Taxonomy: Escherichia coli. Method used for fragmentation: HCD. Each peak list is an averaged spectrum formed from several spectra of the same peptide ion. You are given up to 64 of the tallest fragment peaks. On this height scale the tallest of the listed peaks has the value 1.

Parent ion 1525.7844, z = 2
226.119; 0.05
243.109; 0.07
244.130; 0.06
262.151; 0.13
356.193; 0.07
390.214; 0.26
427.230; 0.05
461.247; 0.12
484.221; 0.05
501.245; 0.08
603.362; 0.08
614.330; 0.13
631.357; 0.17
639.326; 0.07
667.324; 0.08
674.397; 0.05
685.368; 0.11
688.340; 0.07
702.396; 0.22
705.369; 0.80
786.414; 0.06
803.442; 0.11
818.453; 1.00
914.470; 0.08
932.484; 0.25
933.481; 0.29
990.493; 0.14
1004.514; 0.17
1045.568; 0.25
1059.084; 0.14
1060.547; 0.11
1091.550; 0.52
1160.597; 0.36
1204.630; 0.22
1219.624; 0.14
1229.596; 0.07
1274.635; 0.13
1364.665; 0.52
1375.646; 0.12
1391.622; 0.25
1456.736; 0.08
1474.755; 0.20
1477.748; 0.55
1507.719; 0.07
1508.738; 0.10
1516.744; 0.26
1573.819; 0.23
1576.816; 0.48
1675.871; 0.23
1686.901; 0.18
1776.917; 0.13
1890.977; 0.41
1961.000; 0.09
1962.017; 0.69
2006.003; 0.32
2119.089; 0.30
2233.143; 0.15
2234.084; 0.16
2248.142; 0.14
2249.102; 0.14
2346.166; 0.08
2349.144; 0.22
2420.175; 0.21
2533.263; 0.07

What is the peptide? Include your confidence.
- KFNQLATEIDNTVVLC(+57.02)ISADLPFAQSR (prob. 0.99)

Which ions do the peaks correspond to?
243.11: internal-NQ, 262.15: y2, 356.19: internal-NQL, 390.21: b3, 427.23: internal-NQLA, 461.25: y4, 501.25: b4-NH3, 603.36: a5, 614.33: b5-NH3, 631.36: b5, 674.40: a6, 685.37: b6-NH3, 688.34: y6-NH3, 702.40: b6, 705.37: y6, 786.41: b7-NH3, 803.44: b7, 818.45: y7, 914.47: b8-H2O, 932.48: b8, 933.48: y8, 1004.51: y9, 1045.57: b9, 1091.55: y10, 1160.60: b10, 1204.63: y11, 1274.64: b11, 1364.67: y12, 1456.74: b13-H2O, 1474.76: b13, 1477.75: y13, 1573.82: b14, 1576.82: y14, 1675.87: y15, 1686.90: b15, 1776.92: y16, 1890.98: y17, 2006.00: y18, 2119.09: y19, 2248.14: y20

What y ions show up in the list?
y2, y4, y6, y7, y8, y9, y10, y11, y12, y13, y14, y15, y16, y17, y18, y19 and y20.

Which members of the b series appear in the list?
b3, b5, b6, b7, b8, b9, b10, b11, b13, b14 and b15.

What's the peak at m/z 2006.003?
The peak at m/z 2006.003 is the ion y18, which here means the last 18 residues (DNTVVLCISADLPFAQSR), charge 1+.

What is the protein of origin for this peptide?
Thiol peroxidase (tpx, P0A862), residues 67 to 93.